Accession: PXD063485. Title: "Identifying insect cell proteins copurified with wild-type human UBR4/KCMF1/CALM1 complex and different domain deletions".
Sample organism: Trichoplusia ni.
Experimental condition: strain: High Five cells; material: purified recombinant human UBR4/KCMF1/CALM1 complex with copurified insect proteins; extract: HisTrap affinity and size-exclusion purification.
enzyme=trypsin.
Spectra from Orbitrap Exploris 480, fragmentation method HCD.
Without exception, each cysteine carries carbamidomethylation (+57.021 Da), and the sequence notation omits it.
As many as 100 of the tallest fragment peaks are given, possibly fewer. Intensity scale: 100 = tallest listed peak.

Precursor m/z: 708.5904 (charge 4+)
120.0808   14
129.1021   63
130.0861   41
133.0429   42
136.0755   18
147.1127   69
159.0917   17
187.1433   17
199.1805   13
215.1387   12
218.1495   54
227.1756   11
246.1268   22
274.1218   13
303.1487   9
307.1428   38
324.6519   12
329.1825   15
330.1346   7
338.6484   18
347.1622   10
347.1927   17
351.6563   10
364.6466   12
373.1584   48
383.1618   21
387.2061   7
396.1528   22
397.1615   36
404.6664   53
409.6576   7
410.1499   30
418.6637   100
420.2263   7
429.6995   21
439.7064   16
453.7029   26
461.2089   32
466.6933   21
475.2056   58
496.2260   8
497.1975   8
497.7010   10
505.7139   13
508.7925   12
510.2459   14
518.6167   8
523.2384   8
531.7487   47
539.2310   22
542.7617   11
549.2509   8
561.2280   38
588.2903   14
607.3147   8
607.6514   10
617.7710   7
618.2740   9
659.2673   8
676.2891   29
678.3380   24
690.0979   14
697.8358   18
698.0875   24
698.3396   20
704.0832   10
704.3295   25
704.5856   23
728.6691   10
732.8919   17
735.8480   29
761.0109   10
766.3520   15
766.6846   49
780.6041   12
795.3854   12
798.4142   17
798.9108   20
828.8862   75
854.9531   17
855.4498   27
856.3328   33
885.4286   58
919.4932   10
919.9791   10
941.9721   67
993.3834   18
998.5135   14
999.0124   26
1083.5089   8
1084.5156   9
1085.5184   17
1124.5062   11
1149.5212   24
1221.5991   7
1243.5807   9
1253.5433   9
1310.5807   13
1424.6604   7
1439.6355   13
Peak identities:
| m/z | ion |
|---|---|
| 147.1127 | y1 +K |
| 218.1495 | y2 +A |
| 347.1927 | y3 +E |
| 549.2509 | y5 +SD |
| 678.3380 | y12^2 |
| 735.8480 | y13^2 +D |
| 828.8862 | y14^2 +W |
| 885.4286 | y15^2 +L |
| 941.9721 | y16^2 +L |
| 998.5135 | y17^2 +I |
| 539.2310 | b4 |
| 676.2891 | b5 +H |
| 338.6484 | b5^2 |
| 418.6637 | b6^2 +C |
| 475.2056 | b7^2 +I |
| 531.7487 | b8^2 +L |
| 588.2903 | b9^2 +L |
| 129.1021 | y1-18 |
| 130.0861 | y1-17 |
| 329.1825 | y3-18 |
| 659.2673 | b5-17 |
| 330.1346 | b5-17^2 |
| 409.6576 | b6-18^2 |
| 410.1499 | b6-17^2 |
| 466.6933 | b7-17^2 |
| 523.2384 | b8-17^2 |
| 704.0832 | precursor-18^4 |
| 704.3295 | precursor-17^4 |
| 199.1805 | internal IL-28 |
| 227.1756 | internal IL |
| 246.1268 | internal CI-28 |
| 274.1218 | internal CI |
| 387.2061 | internal CIL |
| 496.2260 | internal RSDH |
| 133.0429 | Imm-C(cam) |
| 136.0755 | Imm-Y |
| 159.0917 | Imm-W |
| 704.5856 | precursor-17^4 isotope |
| 999.0124 | y17^2 isotope |
Best candidate: (carb)-HRSDHCILLWDVYRGSMLSDEAK 0.50
Observed mass: 2830.332 Da